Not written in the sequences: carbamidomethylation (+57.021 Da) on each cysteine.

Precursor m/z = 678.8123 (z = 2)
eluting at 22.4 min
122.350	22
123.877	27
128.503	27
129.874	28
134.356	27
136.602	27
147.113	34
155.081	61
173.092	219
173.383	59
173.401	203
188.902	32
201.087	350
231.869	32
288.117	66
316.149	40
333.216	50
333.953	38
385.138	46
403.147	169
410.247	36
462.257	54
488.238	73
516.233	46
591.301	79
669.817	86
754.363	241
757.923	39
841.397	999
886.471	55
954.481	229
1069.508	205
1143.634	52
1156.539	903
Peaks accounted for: 147.113 = y1, 173.092 = a2, 201.087 = b2, 288.117 = b3, 316.149 = int(SDI), 333.216 = y3, 385.138 = b4-H2O, 403.147 = b4, 462.257 = y4, 488.238 = a5, 516.233 = b5, 591.301 = y5, 754.363 = y6, 841.397 = y7, 954.481 = y8, 1069.508 = y9, 1156.539 = y10
Assignment: AESDISYEESVK
Match confidence: 99%
Modifications: none
Elemental formula: C57H89N13O25
Backbone bonds with an ion: 9 of 11
Measured neutral mass: 1355.610 Da
Stretches of unproven order: A1-E2, S10-V11

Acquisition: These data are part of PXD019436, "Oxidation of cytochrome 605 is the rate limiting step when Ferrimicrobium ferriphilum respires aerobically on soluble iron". Sampled organism(s): Ferrimicrobium acidiphilum DSM 19497. Experimental condition: run type: fraction series; strain: DSM 19497; material: cells; fraction: basic reverse phase fraction 12. Peptides were produced with trypsin as the protease. MS2 spectra: HCD, acquired on Orbitrap Fusion.